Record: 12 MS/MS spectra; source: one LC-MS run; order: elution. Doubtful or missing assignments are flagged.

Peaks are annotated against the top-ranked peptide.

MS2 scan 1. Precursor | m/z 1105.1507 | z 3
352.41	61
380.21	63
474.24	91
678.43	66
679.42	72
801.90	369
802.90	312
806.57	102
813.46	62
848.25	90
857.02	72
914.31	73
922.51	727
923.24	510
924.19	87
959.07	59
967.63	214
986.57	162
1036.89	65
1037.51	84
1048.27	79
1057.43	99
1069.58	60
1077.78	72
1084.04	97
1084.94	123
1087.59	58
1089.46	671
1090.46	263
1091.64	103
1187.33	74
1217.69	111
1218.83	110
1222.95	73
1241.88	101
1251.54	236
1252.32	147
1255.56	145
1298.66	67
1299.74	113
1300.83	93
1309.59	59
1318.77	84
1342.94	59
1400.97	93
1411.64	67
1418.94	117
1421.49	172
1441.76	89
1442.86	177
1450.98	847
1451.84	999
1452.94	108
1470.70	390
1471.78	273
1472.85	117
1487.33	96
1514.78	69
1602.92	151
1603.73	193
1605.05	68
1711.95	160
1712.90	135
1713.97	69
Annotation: 474.24 (y4), 678.43 (y6), 801.90 (y16++), 806.57 (y7), 813.46 (b9), 922.51 (y19++), 967.63 (y31+++), 986.57 (y21++), 1036.89 (y22++), 1048.27 (y34+++), 1069.58 (b12), 1077.78 (b25++), 1089.46 (y10), 1090.46 (y10 isotope), 1187.33 (y25++), 1217.69 (y12), 1222.95 (y26++), 1251.54 (y27++), 1299.74 (y28-H2O++), 1318.77 (b30++), 1411.64 (b32-H2O++), 1441.76 (y31-H2O++), 1450.98 (y31++), 1470.70 (b17), 1471.78 (b17 isotope), 1514.78 (y33++), 1602.92 (y16), 1711.95 (b20), 1712.90 (b20 isotope)
Best hit: GNNGAP[+15.9949]GNDGAKGDTGAP[+15.9949]GAP[+15.9949]GSQGAP[+15.9949]GLQGM[+15.9949]P[+15.9949]GER (35%)

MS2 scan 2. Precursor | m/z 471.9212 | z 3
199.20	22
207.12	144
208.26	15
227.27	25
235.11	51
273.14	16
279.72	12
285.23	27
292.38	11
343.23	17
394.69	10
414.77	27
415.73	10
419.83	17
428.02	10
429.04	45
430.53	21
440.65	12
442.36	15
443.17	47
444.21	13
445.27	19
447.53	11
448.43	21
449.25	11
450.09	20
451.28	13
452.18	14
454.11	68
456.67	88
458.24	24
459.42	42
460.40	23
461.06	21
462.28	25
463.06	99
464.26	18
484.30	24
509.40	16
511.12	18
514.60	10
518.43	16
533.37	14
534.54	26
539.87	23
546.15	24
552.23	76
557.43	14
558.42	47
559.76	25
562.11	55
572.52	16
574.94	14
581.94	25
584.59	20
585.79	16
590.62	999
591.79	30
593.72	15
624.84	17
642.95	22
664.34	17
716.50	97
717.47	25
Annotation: 207.12 (a2), 235.11 (b2), 558.42 (y4), 590.62 (y11++)
Best hit: SFGGVTHGLPEK[+57.0215]K (45%); or SFGGVTHGLPE[+57.0215]KK (25%)

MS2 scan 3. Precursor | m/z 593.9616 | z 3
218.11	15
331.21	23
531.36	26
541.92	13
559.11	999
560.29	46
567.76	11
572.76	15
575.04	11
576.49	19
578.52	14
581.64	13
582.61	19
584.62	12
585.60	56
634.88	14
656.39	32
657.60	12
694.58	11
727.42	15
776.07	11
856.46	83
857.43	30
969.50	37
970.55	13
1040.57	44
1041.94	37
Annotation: no assignments
Best hit: unassigned

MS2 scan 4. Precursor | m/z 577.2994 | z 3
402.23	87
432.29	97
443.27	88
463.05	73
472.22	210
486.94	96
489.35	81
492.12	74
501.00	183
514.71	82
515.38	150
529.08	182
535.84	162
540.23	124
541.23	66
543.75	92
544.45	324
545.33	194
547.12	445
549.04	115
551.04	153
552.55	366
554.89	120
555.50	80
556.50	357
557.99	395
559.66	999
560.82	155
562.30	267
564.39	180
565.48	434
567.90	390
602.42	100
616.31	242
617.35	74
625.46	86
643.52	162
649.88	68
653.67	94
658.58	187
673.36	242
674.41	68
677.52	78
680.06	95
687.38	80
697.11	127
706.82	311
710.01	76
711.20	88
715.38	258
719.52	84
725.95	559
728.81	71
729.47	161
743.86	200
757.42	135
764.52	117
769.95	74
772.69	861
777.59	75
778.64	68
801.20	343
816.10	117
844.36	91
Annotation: 472.22 (y4), 544.45 (b9++), 602.42 (b5), 625.46 (y6-H2O), 643.52 (y6), 706.82 (y12++), 715.38 (b6), 764.52 (y13++), 772.69 (y7)
Best hit: SDN[+0.9840]QRLKDENGALIR (85%); or SDNQR[+0.9840]LKDENGALIR (5%); or SDNQ[+0.9840]RLKDENGALIR (5%)
Calculated monoisotopic mass: 1728.8755 Da; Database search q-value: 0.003; Protein match: Protein phosphatase 1 regulatory subunit 12B (Ppp1r12b, Q8BG95)

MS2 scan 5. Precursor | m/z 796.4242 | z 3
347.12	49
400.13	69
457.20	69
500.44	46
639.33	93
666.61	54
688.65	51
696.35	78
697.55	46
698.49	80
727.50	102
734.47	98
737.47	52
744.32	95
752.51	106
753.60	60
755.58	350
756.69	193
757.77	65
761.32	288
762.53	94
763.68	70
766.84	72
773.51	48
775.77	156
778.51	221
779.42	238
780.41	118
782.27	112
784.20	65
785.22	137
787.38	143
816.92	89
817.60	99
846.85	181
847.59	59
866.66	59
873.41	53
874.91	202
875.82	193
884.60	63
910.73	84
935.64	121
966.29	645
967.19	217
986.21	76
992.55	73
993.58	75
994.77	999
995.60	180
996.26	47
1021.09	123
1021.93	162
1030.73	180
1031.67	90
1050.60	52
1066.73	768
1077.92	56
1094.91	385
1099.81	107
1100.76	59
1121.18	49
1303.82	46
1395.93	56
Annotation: no assignments
Best hit: no reliable match

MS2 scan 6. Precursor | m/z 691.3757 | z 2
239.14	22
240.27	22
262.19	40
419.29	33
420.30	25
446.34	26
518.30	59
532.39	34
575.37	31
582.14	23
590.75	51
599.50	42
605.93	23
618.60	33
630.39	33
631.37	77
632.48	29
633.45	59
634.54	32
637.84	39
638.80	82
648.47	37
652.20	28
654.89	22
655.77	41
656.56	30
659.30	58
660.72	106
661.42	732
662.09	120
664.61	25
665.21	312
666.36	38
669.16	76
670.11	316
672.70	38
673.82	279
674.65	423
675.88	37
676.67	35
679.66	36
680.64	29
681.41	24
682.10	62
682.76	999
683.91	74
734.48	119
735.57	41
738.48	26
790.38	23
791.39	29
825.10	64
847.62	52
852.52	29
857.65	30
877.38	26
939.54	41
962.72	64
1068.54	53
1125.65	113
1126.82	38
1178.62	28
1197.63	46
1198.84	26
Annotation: 239.14 (b2-H2O), 262.19 (y2), 419.29 (y3), 420.30 (b3), 518.30 (b4-NH3), 532.39 (y4), 630.39 (b5-H2O), 631.37 (b5-NH3), 632.48 (b5-NH3 isotope), 633.45 (y5), 648.47 (b5), 682.76 (prec-H2O++), 734.48 (y6), 735.57 (y6 isotope), 847.62 (y7), 962.72 (y8), 1125.65 (y9), 1126.82 (y9 isotope)
Best hit: QKYDITTLR[+0.9840]SR (90%)
Calculated monoisotopic mass: 1380.7361 Da; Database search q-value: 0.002; Protein match: Troponin T, fast skeletal muscle (Tnnt3, Q9QZ47)

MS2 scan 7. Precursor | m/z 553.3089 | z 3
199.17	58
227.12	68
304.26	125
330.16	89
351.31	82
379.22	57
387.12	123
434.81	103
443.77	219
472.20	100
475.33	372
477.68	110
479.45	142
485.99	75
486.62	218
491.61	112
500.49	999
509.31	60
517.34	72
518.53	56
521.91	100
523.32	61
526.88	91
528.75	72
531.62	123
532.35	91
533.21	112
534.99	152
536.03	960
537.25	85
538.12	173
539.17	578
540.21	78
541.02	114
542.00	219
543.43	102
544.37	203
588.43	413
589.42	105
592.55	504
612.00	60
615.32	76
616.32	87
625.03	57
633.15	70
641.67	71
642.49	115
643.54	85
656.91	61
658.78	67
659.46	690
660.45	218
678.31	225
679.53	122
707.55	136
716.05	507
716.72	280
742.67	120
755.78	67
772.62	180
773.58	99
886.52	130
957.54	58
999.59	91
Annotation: 304.26 (y2), 387.12 (b7++), 443.77 (y7++), 500.49 (y8++), 536.03 (y9++), 592.55 (y10++), 678.31 (b12++), 742.67 (b13++)
Best hit: TEKN[+0.9840]IADKINLIER (25%); or TEKNIADKIN[+0.9840]LIER (10%)

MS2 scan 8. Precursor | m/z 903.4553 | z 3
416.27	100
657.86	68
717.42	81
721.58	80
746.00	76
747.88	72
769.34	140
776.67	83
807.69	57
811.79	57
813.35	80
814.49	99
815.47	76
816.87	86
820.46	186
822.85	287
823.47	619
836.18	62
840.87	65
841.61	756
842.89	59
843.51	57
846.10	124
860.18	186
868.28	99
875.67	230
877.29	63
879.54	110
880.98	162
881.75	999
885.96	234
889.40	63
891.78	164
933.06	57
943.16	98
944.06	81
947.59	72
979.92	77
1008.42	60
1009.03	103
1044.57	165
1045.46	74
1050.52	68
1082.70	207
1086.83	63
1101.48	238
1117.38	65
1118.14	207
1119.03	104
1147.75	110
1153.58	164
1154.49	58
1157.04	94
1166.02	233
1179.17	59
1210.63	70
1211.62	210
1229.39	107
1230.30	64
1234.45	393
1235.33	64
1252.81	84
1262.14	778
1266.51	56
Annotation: 416.27 (y3), 823.47 (y21+++ or b14-H2O++), 868.28 (b15++), 879.54 (b7), 979.92 (y17++), 1044.57 (y18++), 1101.48 (y19++), 1166.02 (y20++), 1234.45 (y21++)
Best hit: IQHELEEAEERADIAESQVN[+0.9840]KLR (40%); or IQHELEEAEER[+0.9840]ADIAESQVNKLR (15%); or LQHELEEAEER[+0.9840]ADIAESQVNKLR (15%); or IQHELEEAEERADIAESQ[+0.9840]VNKLR (10%)

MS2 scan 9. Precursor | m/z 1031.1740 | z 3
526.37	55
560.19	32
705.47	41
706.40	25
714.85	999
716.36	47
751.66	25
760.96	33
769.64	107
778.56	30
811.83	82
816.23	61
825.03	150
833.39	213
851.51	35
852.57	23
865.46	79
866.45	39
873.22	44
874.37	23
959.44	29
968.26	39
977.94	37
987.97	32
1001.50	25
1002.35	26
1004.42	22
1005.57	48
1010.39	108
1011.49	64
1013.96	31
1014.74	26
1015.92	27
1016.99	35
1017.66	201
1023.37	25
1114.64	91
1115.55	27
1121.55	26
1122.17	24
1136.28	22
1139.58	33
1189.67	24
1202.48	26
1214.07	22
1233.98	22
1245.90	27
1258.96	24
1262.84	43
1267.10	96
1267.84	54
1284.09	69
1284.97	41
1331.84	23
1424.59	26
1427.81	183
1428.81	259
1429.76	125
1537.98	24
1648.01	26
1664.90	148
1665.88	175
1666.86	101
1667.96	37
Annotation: 526.37 (b4), 714.85 (y14++ or b19+++), 778.56 (y15++), 833.39 (b14++ or y8-H2O), 851.51 (y8), 852.57 (y8 isotope), 865.46 (b7), 866.45 (b7 isotope), 1267.10 (b23++), 1427.81 (y14), 1664.90 (b14), 1665.88 (b14 isotope)
Best hit: HFIQPQNPC[+57.0215]GSR[+0.9840]LQPPGPEVSGFPSQTK (30%); or HFIQPQN[+0.9840]PC[+57.0215]GSRLQPPGPEVSGFPSQTK (20%); or HFIQPQNPC[+57.0215]GSRLQ[+0.9840]PPGPEVSGFPSQTK (20%); or HFIQPQ[+0.9840]NPC[+57.0215]GSRLQPPGPEVSGFPSQTK (5%)

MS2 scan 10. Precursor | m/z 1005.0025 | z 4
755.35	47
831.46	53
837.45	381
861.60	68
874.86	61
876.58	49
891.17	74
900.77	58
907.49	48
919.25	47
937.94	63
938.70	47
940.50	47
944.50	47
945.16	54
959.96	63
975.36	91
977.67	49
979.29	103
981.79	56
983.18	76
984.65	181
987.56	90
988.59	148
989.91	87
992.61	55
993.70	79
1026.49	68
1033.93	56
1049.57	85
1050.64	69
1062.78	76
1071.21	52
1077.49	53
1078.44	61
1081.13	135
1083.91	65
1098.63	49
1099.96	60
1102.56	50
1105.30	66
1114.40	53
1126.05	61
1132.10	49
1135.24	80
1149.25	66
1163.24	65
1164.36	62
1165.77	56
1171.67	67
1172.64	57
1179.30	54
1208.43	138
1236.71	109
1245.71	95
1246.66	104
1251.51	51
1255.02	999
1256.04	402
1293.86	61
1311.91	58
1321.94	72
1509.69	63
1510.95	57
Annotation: 831.46 (y8), 907.49 (b9), 975.36 (b19-H2O++ or b19-NH3++), 988.59 (b10-H2O), 1236.71 (b12), 1245.71 (y25-H2O++), 1255.02 (y25++), 1509.69 (b14)
Best hit: VGHQEGEGLVTEC[+57.0215]LPSN[+0.9840]GTSVLPLSQGVPQNDGLKGDVK (40%); or VGHQEGEGLVTEC[+57.0215]LPSNGTSVLPLSQGVPQN[+0.9840]DGLKGDVK (25%); or VGHQEGEGLVTEC[+57.0215]LPSNGTSVLPLSQGVPQ[+0.9840]NDGLKGDVK (15%); or VGHQEGEGLVTEC[+57.0215]LPSNGTSVLPLSQ[+0.9840]GVPQNDGLKGDVK (5%)
Protein match: Xin actin-binding repeat-containing protein 1 (Xirp1, O70373)

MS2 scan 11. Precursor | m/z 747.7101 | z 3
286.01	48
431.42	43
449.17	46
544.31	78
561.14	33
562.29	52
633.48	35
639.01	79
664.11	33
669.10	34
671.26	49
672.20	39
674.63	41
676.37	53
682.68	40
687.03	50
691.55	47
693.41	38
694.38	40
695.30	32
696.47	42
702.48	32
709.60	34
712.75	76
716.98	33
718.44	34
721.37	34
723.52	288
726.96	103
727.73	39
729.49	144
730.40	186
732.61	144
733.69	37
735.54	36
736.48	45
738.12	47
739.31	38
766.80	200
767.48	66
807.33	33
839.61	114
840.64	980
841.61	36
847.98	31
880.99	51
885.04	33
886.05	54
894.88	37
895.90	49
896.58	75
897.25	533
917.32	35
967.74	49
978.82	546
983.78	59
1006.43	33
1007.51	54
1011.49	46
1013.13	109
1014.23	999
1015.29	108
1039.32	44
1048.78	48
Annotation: 449.17 (b4), 562.29 (b5), 723.52 (y17++), 766.80 (y18++), 840.64 (y19++), 897.25 (y20++), 978.82 (y21++), 1014.23 (y22++)
Best hit: TLAYLFSGAAAAAEAESGGGGGK[+57.0215]K (15%); or TLAYLFSGAAAAAEAE[+57.0215]SGGGGGKK (10%); or TLAYLFSGAAAAAE[+57.0215]AESGGGGGKK (10%)

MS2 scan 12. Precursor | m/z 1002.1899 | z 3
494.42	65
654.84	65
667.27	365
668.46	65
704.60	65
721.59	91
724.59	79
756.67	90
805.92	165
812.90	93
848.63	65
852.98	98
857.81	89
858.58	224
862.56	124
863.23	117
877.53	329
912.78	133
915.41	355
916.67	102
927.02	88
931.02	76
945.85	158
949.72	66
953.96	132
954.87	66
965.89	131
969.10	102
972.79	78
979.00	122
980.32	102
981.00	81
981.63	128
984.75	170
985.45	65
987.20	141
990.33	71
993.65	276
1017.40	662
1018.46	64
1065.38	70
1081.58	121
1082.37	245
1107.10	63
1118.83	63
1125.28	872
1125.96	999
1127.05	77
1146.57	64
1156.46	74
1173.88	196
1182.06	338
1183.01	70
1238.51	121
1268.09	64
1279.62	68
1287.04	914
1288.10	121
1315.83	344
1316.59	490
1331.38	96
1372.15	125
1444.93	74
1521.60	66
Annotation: 667.27 (y11++), 721.59 (y18+++), 724.59 (y12++), 756.67 (b7), 805.92 (y13++), 862.56 (y14++), 877.53 (y23+++), 1017.40 (y17++), 1081.58 (y18++), 1125.28 (y19++), 1182.06 (y20++), 1238.51 (y21++), 1287.04 (y22++), 1316.59 (y11-NH3), 1372.15 (y24++)
Best hit: FDLGPLLSEPLVLYNQNLSN[+0.9840]RPSFNR (10%); or FDLGPLLSEPLVLYNQNLSNRPSFN[+0.9840]R (10%); or FDLGPLLSEPLVLYN[+0.9840]QNLSNRPSFNR (10%); or FDLGPLLSEPLVLYNQN[+0.9840]LSNRPSFNR (5%)

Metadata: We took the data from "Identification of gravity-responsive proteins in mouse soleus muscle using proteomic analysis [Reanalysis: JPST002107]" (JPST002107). This one is from Mus musculus. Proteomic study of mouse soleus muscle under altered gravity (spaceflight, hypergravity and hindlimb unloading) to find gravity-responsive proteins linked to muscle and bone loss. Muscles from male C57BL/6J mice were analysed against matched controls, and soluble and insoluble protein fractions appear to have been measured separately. Protein cleavage by trypsin. Mass spectrometer used: LTQ Orbitrap Elite. MS2 resolution: low (0.5 m/z tolerance).